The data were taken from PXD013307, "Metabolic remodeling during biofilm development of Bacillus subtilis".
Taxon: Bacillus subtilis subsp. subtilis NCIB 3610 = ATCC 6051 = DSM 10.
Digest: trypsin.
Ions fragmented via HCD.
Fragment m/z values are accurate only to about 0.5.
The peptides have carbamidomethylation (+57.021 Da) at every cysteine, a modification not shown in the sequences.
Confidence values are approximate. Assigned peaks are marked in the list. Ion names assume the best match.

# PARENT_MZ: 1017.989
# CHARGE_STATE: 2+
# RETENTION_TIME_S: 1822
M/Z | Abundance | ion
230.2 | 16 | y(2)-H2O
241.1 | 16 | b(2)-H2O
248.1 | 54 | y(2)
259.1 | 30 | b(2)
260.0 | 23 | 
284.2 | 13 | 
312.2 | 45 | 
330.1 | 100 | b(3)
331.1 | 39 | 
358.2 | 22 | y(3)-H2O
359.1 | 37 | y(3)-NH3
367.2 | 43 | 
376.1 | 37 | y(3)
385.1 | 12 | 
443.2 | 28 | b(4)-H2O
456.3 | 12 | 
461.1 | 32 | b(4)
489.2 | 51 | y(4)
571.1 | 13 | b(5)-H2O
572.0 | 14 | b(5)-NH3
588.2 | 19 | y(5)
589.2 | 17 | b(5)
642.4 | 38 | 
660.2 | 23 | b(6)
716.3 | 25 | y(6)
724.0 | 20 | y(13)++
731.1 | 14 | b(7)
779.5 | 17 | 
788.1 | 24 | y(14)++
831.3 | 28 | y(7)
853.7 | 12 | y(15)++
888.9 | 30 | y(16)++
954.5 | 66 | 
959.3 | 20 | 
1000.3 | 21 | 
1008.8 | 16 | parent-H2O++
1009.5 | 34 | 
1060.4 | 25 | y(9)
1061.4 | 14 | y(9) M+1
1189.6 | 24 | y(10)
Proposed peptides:
1. EEAMQAADETKDQVLQTK | 0.99
Mods: none | Theoretical neutral mass: 2033.9575 Da | Explained intensity: 66% | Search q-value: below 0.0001 | Protein match: Uncharacterized protein YtxH (ytxH, P40780) | Protein's organism: Bacillus subtilis | Measured neutral mass: 2033.963 Da | Stretches of unproven order: T10-K11, T17-K18